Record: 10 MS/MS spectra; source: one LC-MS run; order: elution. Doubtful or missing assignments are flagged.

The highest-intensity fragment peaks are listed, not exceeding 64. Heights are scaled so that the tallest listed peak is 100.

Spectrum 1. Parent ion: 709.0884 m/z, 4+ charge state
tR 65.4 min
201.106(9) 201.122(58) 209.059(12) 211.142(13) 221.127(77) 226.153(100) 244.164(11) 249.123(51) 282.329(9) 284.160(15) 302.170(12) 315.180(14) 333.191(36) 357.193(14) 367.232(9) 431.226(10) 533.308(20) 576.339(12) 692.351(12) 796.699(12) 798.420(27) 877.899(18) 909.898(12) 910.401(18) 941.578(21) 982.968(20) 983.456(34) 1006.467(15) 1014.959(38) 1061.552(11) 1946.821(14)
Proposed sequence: TVTFMPKPIFGDN(+0.98)GSGM(+15.99)HTHQSIWK
P(correct): 75%
Precursor neutral mass: 2832.324 Da
Peak identities:
b2 201.12
b3-H2O 284.16
b3 302.17
y2-H2O 315.18
y2 333.19
internal MPK 357.19
b4-H2O 431.23
y4 533.31
b22^3 796.70
y6 798.42
y16-CH4SO^2 877.90
y16^2 909.90
y16^2+i 910.40
y18-CH4SO^2 982.97
y18^2 1014.96

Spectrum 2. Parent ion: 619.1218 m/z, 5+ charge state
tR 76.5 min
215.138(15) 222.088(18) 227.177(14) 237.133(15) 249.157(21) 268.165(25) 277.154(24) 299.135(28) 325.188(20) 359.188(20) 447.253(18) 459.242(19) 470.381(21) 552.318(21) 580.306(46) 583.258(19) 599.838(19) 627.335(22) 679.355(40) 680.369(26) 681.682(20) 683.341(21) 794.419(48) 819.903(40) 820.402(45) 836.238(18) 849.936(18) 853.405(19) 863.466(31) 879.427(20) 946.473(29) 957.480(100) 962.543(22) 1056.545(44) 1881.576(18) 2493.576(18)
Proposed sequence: QAGLLDHVTLPAVHPSNFHVYNQYTIR at M+1
P(correct): 85%
Chemical formula: C141H212N40O39
Calculated monoisotopic mass: 3089.5835 Da
Precursor neutral mass: 3090.573 Da (M+1 peak)
Residues the ladder does not order: Q1-L10, P11-H14, P15-H19, Y24-R27
Peak identities:
internal TL 215.14
internal LL 227.18
internal HV 237.13
internal PAV 268.17
internal PSN 299.14
b7-H2O^2 359.19
b9-H2O^2 459.24
y4 552.32
b6-H2O 580.31
b12-H2O^2 599.84
y5 680.37
y17^3 681.68
y6 794.42
y13^2 819.90
y13^2+i 820.40
y14-H2O^2 879.43
y7 957.48
y8 1056.55

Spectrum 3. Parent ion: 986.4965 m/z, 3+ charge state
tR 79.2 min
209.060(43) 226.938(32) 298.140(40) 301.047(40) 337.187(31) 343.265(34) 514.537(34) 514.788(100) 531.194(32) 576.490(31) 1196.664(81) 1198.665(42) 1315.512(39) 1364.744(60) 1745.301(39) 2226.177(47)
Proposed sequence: FQFTGASSPLMQPAEPAPAPQSSQAVLAK at M+1
P(correct): 55%
Precursor neutral mass: 2956.468 Da (M+1 peak)
Peak identities:
internal PAE 298.14
internal PAPA 337.19
y10^2 514.79
y12 1196.66
y14 1364.74

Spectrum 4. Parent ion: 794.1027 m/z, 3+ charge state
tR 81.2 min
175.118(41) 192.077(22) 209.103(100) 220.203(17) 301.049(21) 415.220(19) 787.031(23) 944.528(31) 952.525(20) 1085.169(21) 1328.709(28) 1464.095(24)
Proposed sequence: AHITTIDTVVAEALQQAQVSKR at M+1
P(correct): 60%
Precursor neutral mass: 2379.286 Da (M+1 peak)
Peak identities:
y1 175.12
b2 209.10
internal DTVV 415.22
y8 944.53
b9 952.53
y12 1328.71

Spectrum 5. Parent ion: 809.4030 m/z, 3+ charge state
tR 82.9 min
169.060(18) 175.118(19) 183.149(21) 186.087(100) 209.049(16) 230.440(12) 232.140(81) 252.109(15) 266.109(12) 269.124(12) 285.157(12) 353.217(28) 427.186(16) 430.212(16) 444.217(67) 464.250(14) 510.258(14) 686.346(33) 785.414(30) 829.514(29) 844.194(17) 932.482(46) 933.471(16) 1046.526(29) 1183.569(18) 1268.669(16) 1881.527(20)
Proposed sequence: GQLSDWKDALQHNFVLEPDGR at M+1
P(correct): 90%
Chemical formula: C107H161N31O34
Calculated monoisotopic mass: 2424.1822 Da
Precursor neutral mass: 2425.187 Da (M+1 peak)
Residues the ladder does not order: G1-Q2, L3-Q11, L16-E17, P18-D19
Peak identities:
b2-NH3 169.06
y1 175.12
b2 186.09
y2 232.14
internal HN 252.11
y4-NH3 427.19
y4 444.22
y6 686.35
y7 785.41
y8 932.48
y9 1046.53
y10 1183.57

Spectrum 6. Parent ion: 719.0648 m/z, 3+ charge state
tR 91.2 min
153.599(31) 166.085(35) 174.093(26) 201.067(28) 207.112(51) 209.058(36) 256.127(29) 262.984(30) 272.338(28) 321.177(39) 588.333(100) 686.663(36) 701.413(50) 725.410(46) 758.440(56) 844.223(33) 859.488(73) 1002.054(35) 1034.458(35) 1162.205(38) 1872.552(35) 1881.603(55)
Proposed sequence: VAQELLAPGTMAITGLGPLSSK at M+1
P(correct): 90%
Chemical formula: C95H164N24O30S
Calculated monoisotopic mass: 2153.1766 Da
Precursor neutral mass: 2154.173 Da (M+1 peak)
Residues the ladder does not order: V1-A7, P8-I13, G17-L19, S20-K22
Peak identities:
internal PGT 256.13
y3 321.18
y6 588.33
y7 701.41
b7 725.41
y8 758.44
y9 859.49

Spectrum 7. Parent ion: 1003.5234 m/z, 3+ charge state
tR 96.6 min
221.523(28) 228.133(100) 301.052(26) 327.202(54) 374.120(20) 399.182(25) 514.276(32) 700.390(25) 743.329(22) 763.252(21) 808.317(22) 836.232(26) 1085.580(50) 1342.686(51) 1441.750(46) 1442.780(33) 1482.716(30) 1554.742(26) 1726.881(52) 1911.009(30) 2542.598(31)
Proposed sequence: NLVGADQATGAVAIGDIVQEGQTVQFHLR at M+1
P(correct): 90%
Chemical formula: C130H211N39O43
Calculated monoisotopic mass: 3006.5523 Da
Precursor neutral mass: 3007.548 Da (M+1 peak)
Residues the ladder does not order: N1-L2, G4-V12, A13-I14, G15-I17, Q19-E20, G21-V24, Q25-R29
Peak identities:
b2 228.13
b3 327.20
y5 700.39
y9 1085.58
y11 1342.69
y12 1441.75
y15 1726.88
y17 1911.01

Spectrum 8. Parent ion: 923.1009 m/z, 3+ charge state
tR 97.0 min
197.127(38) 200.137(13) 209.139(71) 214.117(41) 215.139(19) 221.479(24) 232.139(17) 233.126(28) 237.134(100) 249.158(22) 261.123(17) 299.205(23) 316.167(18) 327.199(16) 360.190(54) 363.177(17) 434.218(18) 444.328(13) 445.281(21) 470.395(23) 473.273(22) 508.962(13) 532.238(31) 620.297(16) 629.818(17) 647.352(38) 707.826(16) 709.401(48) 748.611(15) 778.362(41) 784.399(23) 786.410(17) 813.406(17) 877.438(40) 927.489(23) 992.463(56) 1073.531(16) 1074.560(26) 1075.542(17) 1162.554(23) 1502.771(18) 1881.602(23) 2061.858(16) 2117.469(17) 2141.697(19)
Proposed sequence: HVPVYIPAFTDSEM(+15.99)GLDVGTWAMGR at M+2
P(correct): 90%
Chemical formula: C124H185N31O37S2
Calculated monoisotopic mass: 2764.2989 Da
Precursor neutral mass: 2766.281 Da (M+2 peak)
Residues the ladder does not order: H1-V2, P3-I6, P7-M14, G15-L16, G19-T20, G24-R25
Peak identities:
a2 209.14
y2 232.14
b2 237.13
internal PAF 316.17
internal PVY 360.19
y3 363.18
y4 434.22
internal PVYI 473.27
internal PAFTD 532.24
y5 620.30
b6 709.40
y7 778.36
y8 877.44
y9 992.46
y11 1162.55

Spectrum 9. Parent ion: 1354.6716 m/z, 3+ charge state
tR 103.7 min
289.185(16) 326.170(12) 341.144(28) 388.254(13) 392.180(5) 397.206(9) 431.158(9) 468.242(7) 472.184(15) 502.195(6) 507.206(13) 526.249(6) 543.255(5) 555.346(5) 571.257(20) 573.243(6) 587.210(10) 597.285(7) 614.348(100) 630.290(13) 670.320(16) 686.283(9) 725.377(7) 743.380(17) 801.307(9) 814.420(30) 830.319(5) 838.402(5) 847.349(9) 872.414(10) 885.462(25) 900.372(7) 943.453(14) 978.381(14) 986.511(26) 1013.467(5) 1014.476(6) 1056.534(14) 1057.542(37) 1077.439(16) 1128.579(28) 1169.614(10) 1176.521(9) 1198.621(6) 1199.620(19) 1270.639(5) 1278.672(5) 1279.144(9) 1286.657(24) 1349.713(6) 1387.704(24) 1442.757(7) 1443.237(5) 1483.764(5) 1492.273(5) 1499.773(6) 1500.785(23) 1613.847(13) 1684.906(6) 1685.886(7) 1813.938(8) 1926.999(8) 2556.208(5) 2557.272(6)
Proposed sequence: YLDDPDQMVVSVAAPMSDAKLEALLTSAAATAAEPEVAAK at M+2
P(correct): 99%
Chemical formula: C176H287N43O62S2
Calculated monoisotopic mass: 4059.0068 Da
Precursor neutral mass: 4060.993 Da (M+2 peak)
Residues the ladder does not order: Y1-D3, P5-Q7, S11-V12, P15-K20, P35-E36, A38-K40
Peak identities:
y3 289.19
internal PEV 326.17
internal PDQ 341.14
y4 388.25
b3 392.18
internal PEVA 397.21
internal PMSD 431.16
internal PEVAA 468.24
internal PDQM 472.18
internal PMSDA 502.20
b4 507.21
y6 614.35
internal PMSDAK 630.29
internal PDQMVV 670.32
y7-H2O 725.38
y7 743.38
y8 814.42
b7-NH3 830.32
b7 847.35
y9 885.46
b8 978.38
y10 986.51
y11 1057.54
b9 1077.44
y12 1128.58
b10 1176.52
y13 1199.62
y26^2 1278.67
y14 1286.66
y28^2 1349.71
y15 1387.70
y30^2 1442.76
y16-NH3 1483.76
y31^2 1492.27
y16 1500.79
y17 1613.85
y18 1684.91
y19 1813.94
y20 1927.00

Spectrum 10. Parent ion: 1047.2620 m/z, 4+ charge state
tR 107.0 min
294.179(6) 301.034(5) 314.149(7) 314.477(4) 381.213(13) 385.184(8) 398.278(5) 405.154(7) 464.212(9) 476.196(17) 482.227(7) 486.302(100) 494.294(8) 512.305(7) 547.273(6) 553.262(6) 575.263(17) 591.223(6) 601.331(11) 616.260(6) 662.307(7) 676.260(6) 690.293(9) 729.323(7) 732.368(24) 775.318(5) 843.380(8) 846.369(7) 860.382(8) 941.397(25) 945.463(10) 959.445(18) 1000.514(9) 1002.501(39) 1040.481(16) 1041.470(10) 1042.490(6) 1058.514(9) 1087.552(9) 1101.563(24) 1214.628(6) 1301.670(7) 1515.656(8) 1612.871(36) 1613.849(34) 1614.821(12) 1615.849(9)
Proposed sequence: AINN(+0.98)SDMLVVPDPATAC(+57.02)LDPFC(+57.02)AVPTLSLVGNVMDPITR at M+1
P(correct): 45%
Other contenders: AIN(+0.98)NSDMLVVPDPATAC(+57.02)LDPFC(+57.02)AVPTLSLVGNVMDPITR at M+1 45%
Precursor neutral mass: 4185.019 Da (M+1 peak)
Peak identities for the leading candidate:
internal PFC(+57.02)A 476.20
internal PDPAT 482.23
y4 486.30
internal PTLSL 512.31
internal PDPATA 553.26
internal PFC(+57.02)AV 575.26
y5 601.33
b6 616.26
y6 732.37
b8 860.38
b9 959.45
y9 1002.50
b10 1058.51
y10 1101.56
y12 1301.67
y15 1612.87

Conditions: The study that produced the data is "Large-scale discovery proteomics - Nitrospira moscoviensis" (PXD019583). Taxon: Nitrospira moscoviensis. Enzyme used for proteolysis: trypsin. Spectra were acquired on Q Exactive.